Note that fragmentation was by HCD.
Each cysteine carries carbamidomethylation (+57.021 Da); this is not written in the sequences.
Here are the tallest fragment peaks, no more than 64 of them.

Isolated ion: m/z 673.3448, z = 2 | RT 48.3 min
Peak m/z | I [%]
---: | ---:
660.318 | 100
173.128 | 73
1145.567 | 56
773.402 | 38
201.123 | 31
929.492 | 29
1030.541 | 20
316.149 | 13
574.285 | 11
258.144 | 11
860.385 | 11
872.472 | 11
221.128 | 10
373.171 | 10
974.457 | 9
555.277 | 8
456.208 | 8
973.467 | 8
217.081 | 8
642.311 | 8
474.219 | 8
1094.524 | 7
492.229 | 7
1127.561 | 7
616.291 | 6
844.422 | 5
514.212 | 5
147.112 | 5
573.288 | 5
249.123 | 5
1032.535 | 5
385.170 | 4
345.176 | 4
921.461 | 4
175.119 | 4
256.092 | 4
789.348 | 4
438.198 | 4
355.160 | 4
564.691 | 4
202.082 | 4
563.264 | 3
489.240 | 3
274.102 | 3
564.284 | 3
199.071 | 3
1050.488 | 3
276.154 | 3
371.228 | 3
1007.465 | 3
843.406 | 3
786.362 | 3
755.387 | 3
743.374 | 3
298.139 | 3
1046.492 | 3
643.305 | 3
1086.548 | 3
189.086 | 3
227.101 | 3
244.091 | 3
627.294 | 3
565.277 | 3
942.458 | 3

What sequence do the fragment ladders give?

Neutral mass 1344.675 Da (precursor m/z 673.3448, 2+).

From the C-terminus, the y series, with water plus one proton (19.018) as its origin:
y1 147.112: +128.094 = K
y2 276.154: +129.042 = E
y4 492.229: +216.075 = a gap that could be D + T, or E + S
y5 563.264: +71.035 = A
y6 660.318: +97.054 = P
y7 773.402: +113.084 = L/I
y8 872.472: +99.070 = V
y9 929.492: +57.020 = G
y10 1030.541: +101.049 = T
y11 1145.567: +115.026 = D
Step from the final y ion to the whole peptide (MH+): 200.12 = a gap that could be L/I + S, or T + V

b series, reading in from the N-terminus, initial value a proton (1.007):
b2 201.123: +200.116 = a gap that could be L/I + S, or T + V
b3 316.149: +115.026 = D
b5 474.219: +158.070 = a gap that could be A + S, or G + T
b6 573.288: +99.069 = V

Reading, N- to C-terminus: [gap 200.116]DTGVLPA[gap 216.075]EK (unresolved stretches are given as masses). I and L are not distinguished.

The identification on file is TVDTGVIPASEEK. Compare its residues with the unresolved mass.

200.116: TV, 200.116 by calculation
216.075: SE, 216.075 by calculation
Its calculated mass is 1344.677 Da, and the precursor gives 1344.675.

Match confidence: 0.99
Explained peaks: 147.112 is y1+, 173.128 is a2+, 189.086 is int(DT-CO), 199.071 is int(DT-H2O), 201.123 is b2+, 217.081 is int(DT), 256.092 is int(DTG-H2O), 258.144 is y2-H2O+, 274.102 is int(DTG), 276.154 is y2+, 298.139 is b3-H2O+, 316.149 is b3+, 371.228 is int(TGVI), 373.171 is int(VDTG), 385.170 is int(PASE), 456.208 is b5-H2O+, 474.219 is b5+, 492.229 is y4+, 514.212 is int(PASEE), 555.277 is b6-H2O+, 563.264 is y5+, 564.284 is y11-H2O++, 573.288 is b6+, 642.311 is y6-H2O+, 660.318 is y6+, 755.387 is y7-H2O+, 773.402 is y7+, 872.472 is y8+, 929.492 is y9+, 1030.541 is y10+, 1127.561 is y11-H2O+, 1145.567 is y11+